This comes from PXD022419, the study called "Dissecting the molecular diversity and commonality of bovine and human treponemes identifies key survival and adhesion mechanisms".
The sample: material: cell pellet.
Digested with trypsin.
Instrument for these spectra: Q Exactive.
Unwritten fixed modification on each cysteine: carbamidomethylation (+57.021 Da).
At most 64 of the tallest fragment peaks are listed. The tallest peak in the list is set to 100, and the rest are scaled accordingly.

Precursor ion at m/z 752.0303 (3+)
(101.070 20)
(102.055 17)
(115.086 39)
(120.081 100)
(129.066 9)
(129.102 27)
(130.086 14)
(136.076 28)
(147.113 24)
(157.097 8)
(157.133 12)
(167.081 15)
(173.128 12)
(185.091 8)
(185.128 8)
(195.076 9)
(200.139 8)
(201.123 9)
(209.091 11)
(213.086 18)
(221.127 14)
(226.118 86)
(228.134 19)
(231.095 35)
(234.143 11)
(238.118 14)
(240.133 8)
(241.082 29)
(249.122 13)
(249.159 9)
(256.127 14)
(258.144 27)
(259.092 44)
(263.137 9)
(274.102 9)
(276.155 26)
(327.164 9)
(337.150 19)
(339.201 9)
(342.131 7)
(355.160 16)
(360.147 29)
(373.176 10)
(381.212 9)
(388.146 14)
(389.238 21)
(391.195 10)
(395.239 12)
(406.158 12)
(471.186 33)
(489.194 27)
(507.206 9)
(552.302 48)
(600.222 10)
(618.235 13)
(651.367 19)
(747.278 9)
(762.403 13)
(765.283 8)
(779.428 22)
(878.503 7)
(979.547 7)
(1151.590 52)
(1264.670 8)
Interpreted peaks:
m/z 147.113: y1 +K
m/z 276.155: y2 +E
m/z 389.238: y3 +I
m/z 552.302: y4 +Y
m/z 651.367: y5 +V
m/z 779.428: y6 +Q
m/z 878.503: y7 +V
m/z 979.547: y8 +T
m/z 1151.590: y10 +GD
m/z 1264.670: y11 +I
m/z 259.092: b2 +EE
m/z 406.158: b3 +F
m/z 507.206: b4 +T
m/z 765.283: b6 +EE
m/z 129.102: y1-18
m/z 130.086: y1-17
m/z 258.144: y2-18
m/z 762.403: y6-17
m/z 381.212: y6-18^2
m/z 241.082: b2-18
m/z 388.146: b3-18
m/z 489.194: b4-18
m/z 618.235: b5-18
m/z 747.278: b6-18
m/z 102.055: a1
m/z 231.095: a2
m/z 173.128: int(TV-28)
m/z 200.139: int(VQ-28)
m/z 201.123: int(TV)
m/z 221.127: int(FT-28)
m/z 226.118: int(PQ)
m/z 228.134: int(VQ)
m/z 249.122: int(FT)
m/z 263.137: int(VY)
m/z 274.102: int(GDT)
m/z 337.150: int(EPQ-18)
m/z 339.201: int(PQI)
m/z 355.160: int(EPQ)
m/z 391.195: int(QVY)
m/z 101.070: imm Q
m/z 120.081: imm F
m/z 136.076: imm Y
Sequence: EEFTEEPQIGDTVQVYIEK
Confidence: secure
Monoisotopic mass: 2253.0689 Da
Backbone bonds with an ion: 14 of 18
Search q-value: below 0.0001
From protein: Cytidylate kinase (cmk, A0AA87NSD3)
Position in protein: 290-308
Precursor neutral mass: 2253.069 Da